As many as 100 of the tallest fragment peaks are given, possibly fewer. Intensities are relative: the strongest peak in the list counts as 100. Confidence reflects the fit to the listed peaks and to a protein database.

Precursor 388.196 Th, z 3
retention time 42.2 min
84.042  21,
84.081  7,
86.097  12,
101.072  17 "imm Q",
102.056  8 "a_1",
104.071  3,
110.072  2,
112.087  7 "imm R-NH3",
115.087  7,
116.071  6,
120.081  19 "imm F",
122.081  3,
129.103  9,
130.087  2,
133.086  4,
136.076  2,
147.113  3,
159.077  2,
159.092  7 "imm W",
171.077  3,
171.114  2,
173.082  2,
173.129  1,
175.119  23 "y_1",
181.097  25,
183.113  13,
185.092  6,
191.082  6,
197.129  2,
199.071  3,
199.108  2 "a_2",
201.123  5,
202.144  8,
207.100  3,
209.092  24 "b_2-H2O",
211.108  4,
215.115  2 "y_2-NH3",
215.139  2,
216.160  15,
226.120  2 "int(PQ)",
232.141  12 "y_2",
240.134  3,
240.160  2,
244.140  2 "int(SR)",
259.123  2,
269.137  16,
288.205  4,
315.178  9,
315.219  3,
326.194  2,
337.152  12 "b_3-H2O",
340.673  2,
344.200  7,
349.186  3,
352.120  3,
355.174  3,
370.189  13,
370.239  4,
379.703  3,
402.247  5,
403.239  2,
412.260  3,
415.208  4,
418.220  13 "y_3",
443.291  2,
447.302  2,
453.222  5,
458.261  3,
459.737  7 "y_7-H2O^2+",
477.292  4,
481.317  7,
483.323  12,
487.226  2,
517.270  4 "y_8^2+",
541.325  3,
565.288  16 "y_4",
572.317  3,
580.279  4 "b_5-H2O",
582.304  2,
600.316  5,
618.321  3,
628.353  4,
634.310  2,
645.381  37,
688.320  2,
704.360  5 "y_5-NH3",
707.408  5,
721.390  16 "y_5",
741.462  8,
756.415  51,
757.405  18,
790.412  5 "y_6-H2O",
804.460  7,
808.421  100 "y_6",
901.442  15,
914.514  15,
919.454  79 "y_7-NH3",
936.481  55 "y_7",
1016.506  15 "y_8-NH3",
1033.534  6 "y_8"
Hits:
  EPQSRFWGR (99%)
PTMs: none
Elemental formula: C52H75N17O14
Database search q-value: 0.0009

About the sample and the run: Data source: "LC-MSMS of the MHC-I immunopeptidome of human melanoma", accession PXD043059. Taxonomy: Homo sapiens. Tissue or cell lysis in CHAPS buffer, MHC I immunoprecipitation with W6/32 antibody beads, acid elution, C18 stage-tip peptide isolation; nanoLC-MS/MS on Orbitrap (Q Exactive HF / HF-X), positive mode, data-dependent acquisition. Experimental condition: extract: MHC class I immunoprecipitated peptides. Note that the peptides were measured with no protease digestion.